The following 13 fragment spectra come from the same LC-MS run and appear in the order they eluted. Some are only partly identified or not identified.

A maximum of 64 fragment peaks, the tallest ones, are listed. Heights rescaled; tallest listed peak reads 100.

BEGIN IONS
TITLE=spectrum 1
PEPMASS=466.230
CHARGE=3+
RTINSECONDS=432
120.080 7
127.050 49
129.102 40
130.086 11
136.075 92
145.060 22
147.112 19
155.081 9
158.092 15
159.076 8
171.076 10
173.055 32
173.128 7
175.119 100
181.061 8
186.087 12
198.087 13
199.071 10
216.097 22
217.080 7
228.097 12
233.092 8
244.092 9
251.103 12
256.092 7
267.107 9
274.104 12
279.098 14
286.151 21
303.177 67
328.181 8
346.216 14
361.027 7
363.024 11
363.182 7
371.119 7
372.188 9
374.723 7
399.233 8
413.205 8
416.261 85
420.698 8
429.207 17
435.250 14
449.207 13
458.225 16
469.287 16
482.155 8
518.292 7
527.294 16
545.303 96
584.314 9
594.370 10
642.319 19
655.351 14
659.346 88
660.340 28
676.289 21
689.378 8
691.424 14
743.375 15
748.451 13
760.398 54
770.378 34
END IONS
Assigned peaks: 158.09 (y_1-NH3), 175.12 (y_1), 518.29 (y_4)
Proposed sequence: KTEQGTSM(ox)ELTR
ID confidence: possible, 60%
Also possible: something else, possible, 40%
Precursor neutral mass: 1395.668 Da

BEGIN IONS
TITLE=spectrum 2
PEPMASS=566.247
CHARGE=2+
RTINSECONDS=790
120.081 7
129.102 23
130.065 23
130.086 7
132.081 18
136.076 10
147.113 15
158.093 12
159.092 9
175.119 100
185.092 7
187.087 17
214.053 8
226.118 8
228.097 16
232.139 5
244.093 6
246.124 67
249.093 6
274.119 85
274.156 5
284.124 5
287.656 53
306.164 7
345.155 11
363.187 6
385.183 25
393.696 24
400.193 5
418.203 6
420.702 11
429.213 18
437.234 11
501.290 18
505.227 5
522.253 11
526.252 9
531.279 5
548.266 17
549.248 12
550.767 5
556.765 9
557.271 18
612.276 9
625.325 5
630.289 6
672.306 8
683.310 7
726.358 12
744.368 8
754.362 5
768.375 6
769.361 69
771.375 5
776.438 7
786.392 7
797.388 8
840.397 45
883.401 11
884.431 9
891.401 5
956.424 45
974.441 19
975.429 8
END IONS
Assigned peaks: 129.10 (y_1-H2O), 130.09 (y_1-NH3), 136.08 (imm Y), 147.11 (y_1), 185.09 (b_2-CH4SO), 249.09 (b_2), 363.19 (y_3), 526.25 (y_4), 625.33 (y_5), 754.36 (y_6), 883.40 (y_7)
Proposed sequence: TM(ox)EEVYTDK
ID confidence: probable, 90%
Mods: oxidation on M2; Bonds covered: 6 of 8; Precursor neutral mass: 1130.479 Da

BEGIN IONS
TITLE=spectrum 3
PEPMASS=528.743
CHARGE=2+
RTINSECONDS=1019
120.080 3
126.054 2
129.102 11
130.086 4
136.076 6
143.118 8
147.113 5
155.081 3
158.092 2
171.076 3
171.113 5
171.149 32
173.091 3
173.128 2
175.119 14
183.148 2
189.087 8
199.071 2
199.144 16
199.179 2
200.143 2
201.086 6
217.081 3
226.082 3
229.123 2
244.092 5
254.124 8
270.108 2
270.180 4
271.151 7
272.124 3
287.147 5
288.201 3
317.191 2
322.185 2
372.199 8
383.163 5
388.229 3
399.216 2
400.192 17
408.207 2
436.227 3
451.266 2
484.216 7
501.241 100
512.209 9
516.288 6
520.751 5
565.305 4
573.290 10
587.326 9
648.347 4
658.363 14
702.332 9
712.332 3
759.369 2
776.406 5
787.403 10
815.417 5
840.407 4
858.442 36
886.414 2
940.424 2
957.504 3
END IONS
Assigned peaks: 136.08 (imm Y), 158.09 (y_1-NH3), 175.12 (y_1), 189.09 (a_2), 199.07 (b_2-H2O), 217.08 (b_2), 288.20 (y_2), 451.27 (y_3), 565.31 (y_4), 648.35 (y_5-CH4SO), 712.33 (y_5), 776.41 (y_6-CH4SO), 840.41 (y_6)
Proposed sequence: SEQM(ox)NYLR
ID confidence: probable, 90%
Mods: oxidation on M4; Bonds covered: 6 of 7; Precursor neutral mass: 1055.471 Da
Another precursor seems to contribute: VVAEAAQAAAR/2 at m/z 528.79, with 199.14 (b_2), 270.18 (b_3), 317.19 (y_3), 388.23 (y_4), 516.29 (y_5), 587.33 (y_6), 658.36 (y_7), 787.40 (y_8), 858.44 (y_9), 957.50 (y_10)

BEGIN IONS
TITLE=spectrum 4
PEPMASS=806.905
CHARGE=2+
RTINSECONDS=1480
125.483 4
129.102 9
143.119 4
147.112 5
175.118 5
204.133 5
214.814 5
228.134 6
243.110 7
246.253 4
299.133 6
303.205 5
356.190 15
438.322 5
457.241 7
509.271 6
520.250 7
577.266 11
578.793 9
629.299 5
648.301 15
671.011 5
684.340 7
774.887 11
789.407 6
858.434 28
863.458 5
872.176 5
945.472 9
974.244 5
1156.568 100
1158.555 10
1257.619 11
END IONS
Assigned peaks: 175.12 (y_1), 228.13 (b_2), 243.11 (internal NQ), 299.13 (internal PNS), 356.19 (b_3), 457.24 (b_4), 509.27 (internal PNSPL), 520.25 (y_6), 577.27 (y_7), 578.79 (y_13²⁺), 648.30 (y_8), 684.34 (y_15-H2O²⁺), 858.43 (y_10), 945.47 (y_11), 1156.57 (y_13), 1257.62 (y_14)
Proposed sequence: LNQTPNSPLAGGSSGGR
ID confidence: confident, 99%
Mods: none; Bonds covered: 9 of 16; Precursor neutral mass: 1611.795 Da

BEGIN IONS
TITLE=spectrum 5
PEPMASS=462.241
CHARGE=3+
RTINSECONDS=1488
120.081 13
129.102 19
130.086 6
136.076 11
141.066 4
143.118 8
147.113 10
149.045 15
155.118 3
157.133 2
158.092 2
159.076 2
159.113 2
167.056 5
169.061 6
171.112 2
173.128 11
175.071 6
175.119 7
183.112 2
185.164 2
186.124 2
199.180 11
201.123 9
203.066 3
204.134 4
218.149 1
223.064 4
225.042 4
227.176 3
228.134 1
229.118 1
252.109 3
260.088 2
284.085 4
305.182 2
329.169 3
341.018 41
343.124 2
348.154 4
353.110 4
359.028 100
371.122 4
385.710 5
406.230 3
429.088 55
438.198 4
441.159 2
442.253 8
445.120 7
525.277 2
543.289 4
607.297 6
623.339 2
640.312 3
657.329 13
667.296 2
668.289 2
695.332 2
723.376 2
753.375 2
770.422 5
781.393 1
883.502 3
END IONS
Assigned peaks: 129.10 (y_1-H2O), 130.09 (y_1-NH3), 147.11 (y_1), 159.08 (a_2), 169.06 (b_2-H2O), 186.12 (y_2-H2O), 204.13 (y_2), 284.09 (b_3-H2O), 305.18 (y_3), 329.17 (y_6²⁺), 371.12 (b_4-H2O), 385.71 (y_7²⁺), 406.23 (y_4), 442.25 (y_8²⁺), 525.28 (y_5-H2O), 543.29 (y_5), 657.33 (y_6), 770.42 (y_7), 883.50 (y_8)
Proposed sequence: EGDSILINHTTGK
ID confidence: confident, 99%
Mods: none; Bonds covered: 8 of 12; Precursor neutral mass: 1383.701 Da

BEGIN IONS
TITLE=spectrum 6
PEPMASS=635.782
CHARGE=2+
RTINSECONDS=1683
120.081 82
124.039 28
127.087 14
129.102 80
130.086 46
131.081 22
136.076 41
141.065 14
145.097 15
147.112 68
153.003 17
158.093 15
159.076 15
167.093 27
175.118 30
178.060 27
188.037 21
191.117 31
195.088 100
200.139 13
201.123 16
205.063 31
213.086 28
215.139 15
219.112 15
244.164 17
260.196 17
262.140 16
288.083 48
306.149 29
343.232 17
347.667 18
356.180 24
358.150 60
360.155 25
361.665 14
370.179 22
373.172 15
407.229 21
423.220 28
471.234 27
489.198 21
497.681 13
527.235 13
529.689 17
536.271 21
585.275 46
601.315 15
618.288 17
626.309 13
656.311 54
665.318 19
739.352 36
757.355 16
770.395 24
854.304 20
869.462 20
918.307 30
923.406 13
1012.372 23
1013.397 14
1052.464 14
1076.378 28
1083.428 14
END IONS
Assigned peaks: 120.08 (imm F), 129.10 (y_1-H2O), 130.09 (y_1-NH3), 147.11 (y_1), 191.12 (a_2), 219.11 (b_2), 262.14 (y_2), 923.41 (y_8), 1052.46 (y_9)
Proposed sequence: FAEEANAEFDK
ID confidence: probable, 90%
Mods: none; Bonds covered: 4 of 10; Precursor neutral mass: 1269.549 Da

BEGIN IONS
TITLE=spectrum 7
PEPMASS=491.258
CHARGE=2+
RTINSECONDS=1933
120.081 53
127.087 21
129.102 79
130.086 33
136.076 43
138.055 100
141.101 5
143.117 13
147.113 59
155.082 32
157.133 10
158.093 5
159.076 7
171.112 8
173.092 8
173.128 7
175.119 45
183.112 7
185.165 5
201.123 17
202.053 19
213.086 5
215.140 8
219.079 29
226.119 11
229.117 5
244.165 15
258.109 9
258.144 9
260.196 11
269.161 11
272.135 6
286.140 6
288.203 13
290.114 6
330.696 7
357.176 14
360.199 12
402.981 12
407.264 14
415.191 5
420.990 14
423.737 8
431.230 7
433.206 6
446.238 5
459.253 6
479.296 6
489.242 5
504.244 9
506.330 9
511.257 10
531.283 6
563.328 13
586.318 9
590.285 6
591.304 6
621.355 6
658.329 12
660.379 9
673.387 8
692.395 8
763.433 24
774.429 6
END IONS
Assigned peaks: 120.08 (imm F), 129.10 (y_1-H2O), 130.09 (y_1-NH3), 147.11 (y_1), 155.08 (b_2-CH4SO), 219.08 (b_2), 226.12 (b_3-CH4SO), 258.11 (internal AAD), 260.20 (y_2), 286.14 (internal ADV), 290.11 (b_3), 357.18 (internal AADV), 407.26 (y_3), 433.21 (internal ADVF), 459.25 (prec-CH4SO²⁺), 506.33 (y_4), 621.36 (y_5), 692.40 (y_6), 763.43 (y_7)
Proposed sequence: AM(ox)AADVFIK
ID confidence: confident, 99%
Mods: oxidation on M2; Bonds covered: 7 of 8; Precursor neutral mass: 980.501 Da

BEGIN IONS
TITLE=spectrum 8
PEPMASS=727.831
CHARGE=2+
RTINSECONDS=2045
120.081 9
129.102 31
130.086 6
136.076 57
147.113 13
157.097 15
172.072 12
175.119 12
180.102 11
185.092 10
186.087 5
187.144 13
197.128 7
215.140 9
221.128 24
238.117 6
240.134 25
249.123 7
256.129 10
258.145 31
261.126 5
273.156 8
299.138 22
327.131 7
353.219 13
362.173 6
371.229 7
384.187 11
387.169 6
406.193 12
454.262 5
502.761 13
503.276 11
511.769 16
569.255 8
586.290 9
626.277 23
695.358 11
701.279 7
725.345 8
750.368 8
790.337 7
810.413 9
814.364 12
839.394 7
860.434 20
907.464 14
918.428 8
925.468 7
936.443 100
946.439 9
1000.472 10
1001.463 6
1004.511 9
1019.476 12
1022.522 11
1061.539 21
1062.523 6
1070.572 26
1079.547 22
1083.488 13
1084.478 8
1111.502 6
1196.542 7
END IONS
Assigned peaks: 129.10 (y_1-H2O), 130.09 (y_1-NH3), 136.08 (imm Y), 147.11 (y_1), 299.14 (a_2), 327.13 (b_2), 701.28 (y_5), 750.37 (y_6-CH4SO), 814.36 (y_6), 1000.47 (y_8), 1111.50 (y_9-NH3)
Proposed sequence: YYQSVIDEM(ox)YK
ID confidence: confident, 99%
Mods: oxidation on M9; Bonds covered: 5 of 10; Precursor neutral mass: 1453.647 Da
Another precursor seems to contribute: GVTLM(ox)PNVGYGSDK/2 at m/z 727.35, with 157.10 (b_2), 258.15 (b_3), 371.23 (b_4), 406.19 (y_4), 569.26 (y_5), 626.28 (y_6), 725.35 (y_7), 839.39 (y_8), 936.44 (y_9)

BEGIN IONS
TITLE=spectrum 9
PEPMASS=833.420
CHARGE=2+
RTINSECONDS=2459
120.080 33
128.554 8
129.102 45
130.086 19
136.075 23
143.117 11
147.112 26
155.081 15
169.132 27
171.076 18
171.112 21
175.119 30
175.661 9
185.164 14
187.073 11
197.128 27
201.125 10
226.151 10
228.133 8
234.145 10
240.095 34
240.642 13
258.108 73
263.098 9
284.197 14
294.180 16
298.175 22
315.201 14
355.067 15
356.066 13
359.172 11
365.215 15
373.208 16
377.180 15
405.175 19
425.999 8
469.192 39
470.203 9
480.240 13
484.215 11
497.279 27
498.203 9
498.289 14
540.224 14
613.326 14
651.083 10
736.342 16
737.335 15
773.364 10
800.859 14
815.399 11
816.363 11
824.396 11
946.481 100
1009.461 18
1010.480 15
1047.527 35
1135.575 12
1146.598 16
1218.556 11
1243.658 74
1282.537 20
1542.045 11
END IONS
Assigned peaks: 120.08 (imm F), 129.10 (y_1-H2O), 130.09 (y_1-NH3), 147.11 (y_1), 171.08 (b_2-H2O), 234.15 (y_2), 258.11 (b_3-H2O), 298.18 (internal PVT), 405.18 (b_4-H2O), 613.33 (y_12-H2O²⁺), 736.34 (y_7), 946.48 (y_9), 1047.53 (y_10), 1146.60 (y_11), 1243.66 (y_12)
Proposed sequence: STSFPVTPITANSESK
ID confidence: probable, 90%
Mods: none; Bonds covered: 7 of 15; From protein: Electron transfer flavoprotein subunit alpha, mitochondrial (ETFA, Q9C6I6); Precursor neutral mass: 1664.825 Da

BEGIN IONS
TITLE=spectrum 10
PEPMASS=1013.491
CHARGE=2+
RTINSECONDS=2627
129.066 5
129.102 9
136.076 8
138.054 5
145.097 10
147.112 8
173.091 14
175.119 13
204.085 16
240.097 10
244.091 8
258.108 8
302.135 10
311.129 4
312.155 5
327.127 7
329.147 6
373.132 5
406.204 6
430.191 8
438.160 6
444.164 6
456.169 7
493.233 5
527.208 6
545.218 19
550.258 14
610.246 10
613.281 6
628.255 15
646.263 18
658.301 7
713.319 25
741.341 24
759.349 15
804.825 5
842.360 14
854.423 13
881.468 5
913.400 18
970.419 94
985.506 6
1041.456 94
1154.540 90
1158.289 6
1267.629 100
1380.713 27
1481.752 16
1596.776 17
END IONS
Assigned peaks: 129.07 (internal AG), 136.08 (imm Y), 145.10 (a_2), 173.09 (b_2), 175.12 (y_1), 240.10 (internal EQ-H2O), 244.09 (internal QD), 258.11 (internal EQ), 302.14 (b_3), 329.15 (internal AEQ), 373.13 (internal EQD), 406.20 (y_4), 430.19 (b_4), 493.23 (y_5), 527.21 (b_5-H2O), 545.22 (b_5), 550.26 (y_6), 628.26 (b_6-H2O), 646.26 (b_6), 713.32 (y_7), 741.34 (b_7-H2O), 759.35 (b_7), 842.36 (y_8), 854.42 (b_8-H2O), 913.40 (y_9), 970.42 (y_10), 985.51 (b_9), 1041.46 (y_11), 1154.54 (y_12), 1267.63 (y_13), 1380.71 (y_14), 1481.75 (y_15), 1596.78 (y_16)
Proposed sequence: TAEQDTIILAGAEYGSGSSR
ID confidence: confident, 99%
Mods: none; Bonds covered: 16 of 19; Precursor neutral mass: 2024.967 Da

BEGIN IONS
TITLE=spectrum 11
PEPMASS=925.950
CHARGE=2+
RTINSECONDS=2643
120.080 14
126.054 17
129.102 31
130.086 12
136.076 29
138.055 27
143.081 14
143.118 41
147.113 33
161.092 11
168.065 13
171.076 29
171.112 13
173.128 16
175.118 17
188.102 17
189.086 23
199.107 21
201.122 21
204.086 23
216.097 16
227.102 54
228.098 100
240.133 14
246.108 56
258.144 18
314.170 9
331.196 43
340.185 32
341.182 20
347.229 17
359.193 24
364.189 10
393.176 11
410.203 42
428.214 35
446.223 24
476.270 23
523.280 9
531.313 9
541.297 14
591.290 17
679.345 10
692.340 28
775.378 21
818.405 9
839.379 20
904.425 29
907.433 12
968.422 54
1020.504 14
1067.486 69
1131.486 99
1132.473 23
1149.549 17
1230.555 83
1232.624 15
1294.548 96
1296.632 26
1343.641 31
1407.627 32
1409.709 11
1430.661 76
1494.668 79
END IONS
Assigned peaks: 120.08 (imm F), 129.10 (y_1-H2O), 130.09 (y_1-NH3), 147.11 (y_1), 188.10 (a_2), 216.10 (b_2), 679.35 (y_6), 775.38 (y_7-H2O), 818.41 (y_14²⁺), 907.43 (y_8), 1020.50 (y_9), 1149.55 (y_10), 1232.62 (y_11-CH4SO), 1296.63 (y_11), 1409.71 (y_12)
Proposed sequence: NTPEIFELNNGTM(ox)QVK
ID confidence: probable, 90%
Mods: oxidation on M13; Bonds covered: 8 of 15; Precursor neutral mass: 1849.885 Da
Another precursor seems to contribute: STGISLYYEM(ox)TDESLK/2 at m/z 926.93, with 189.09 (b_2), 246.11 (b_3), 347.23 (y_3), 359.19 (b_4), 446.22 (b_5), 476.27 (y_4), 839.38 (y_7), 968.42 (y_8), 1131.49 (y_9), 1294.55 (y_10), 1407.63 (y_11), 1494.67 (y_12)

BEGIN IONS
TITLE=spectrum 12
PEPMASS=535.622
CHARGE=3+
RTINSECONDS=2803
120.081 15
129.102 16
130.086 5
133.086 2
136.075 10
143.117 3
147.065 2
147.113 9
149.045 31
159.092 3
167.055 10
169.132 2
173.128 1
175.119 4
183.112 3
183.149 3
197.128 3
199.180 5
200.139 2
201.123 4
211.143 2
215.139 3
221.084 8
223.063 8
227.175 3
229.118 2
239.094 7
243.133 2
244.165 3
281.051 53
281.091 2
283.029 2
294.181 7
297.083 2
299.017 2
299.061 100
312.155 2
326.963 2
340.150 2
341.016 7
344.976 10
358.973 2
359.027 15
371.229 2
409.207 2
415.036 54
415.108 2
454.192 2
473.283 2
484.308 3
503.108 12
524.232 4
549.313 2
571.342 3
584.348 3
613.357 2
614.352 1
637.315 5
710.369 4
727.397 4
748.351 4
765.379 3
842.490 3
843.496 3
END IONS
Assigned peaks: 120.08 (imm F), 129.10 (y_1-H2O), 130.09 (y_1-NH3), 147.11 (y_1), 294.18 (y_2), 371.23 (b_3), 409.21 (y_3), 484.31 (b_4), 524.23 (y_4), 613.36 (b_5), 637.32 (y_5), 710.37 (b_6-NH3), 727.40 (b_6), 748.35 (y_6-NH3), 765.38 (y_6)
Proposed sequence: KLEIENIQIDDFK
ID confidence: probable, 90%
Mods: none; Bonds covered: 10 of 12; Precursor neutral mass: 1603.844 Da

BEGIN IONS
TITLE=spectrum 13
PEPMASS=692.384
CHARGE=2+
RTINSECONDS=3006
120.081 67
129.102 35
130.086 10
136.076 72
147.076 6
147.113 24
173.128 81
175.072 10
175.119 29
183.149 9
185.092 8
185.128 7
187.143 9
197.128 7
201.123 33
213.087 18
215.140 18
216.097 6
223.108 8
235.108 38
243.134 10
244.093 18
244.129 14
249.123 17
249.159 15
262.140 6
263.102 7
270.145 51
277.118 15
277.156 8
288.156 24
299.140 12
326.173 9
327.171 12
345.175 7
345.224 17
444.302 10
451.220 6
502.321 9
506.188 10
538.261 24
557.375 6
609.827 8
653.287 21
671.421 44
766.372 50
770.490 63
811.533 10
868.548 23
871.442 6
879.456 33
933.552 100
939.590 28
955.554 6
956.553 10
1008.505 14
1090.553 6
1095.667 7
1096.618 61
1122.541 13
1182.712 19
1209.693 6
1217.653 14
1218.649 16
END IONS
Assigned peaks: 136.08 (imm Y), 147.08 (a_2), 175.07 (b_2), 175.12 (y_1), 270.15 (b_3-H2O), 288.16 (b_3), 345.22 (y_3), 451.22 (b_4), 557.38 (y_5), 671.42 (y_6), 770.49 (y_7), 933.55 (y_8), 1096.62 (y_9), 1209.69 (y_10)
Proposed sequence: SSLYYVNLVGIR
ID confidence: confident, 99%
Mods: none; Bonds covered: 8 of 11; Precursor neutral mass: 1382.753 Da
Another precursor seems to contribute: TVSGVAGPLVILEK/2 at m/z 691.92, with 147.11 (y_1), 201.12 (b_2), 345.18 (b_4), 502.32 (y_4), 811.53 (y_7), 868.55 (y_8), 939.59 (y_9), 1182.71 (y_12)

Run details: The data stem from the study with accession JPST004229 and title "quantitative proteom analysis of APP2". The biological material was derived from Arabidopsis thaliana. The study examines how Rubisco large subunit (RbcL) in Arabidopsis is processed at its N-terminus by chloroplast aminopeptidases (MetAP1C, AMPP2) and the acetyltransferase GNAT7. It asks how disrupting this pathway affects Rubisco assembly, stimulation and stability. This dataset is a quantitative proteome analysis related to AMPP2. Protein digestion was performed with trypsin. For these measurements the instrument was Orbitrap Exploris 480 and fragmentation was done by HCD.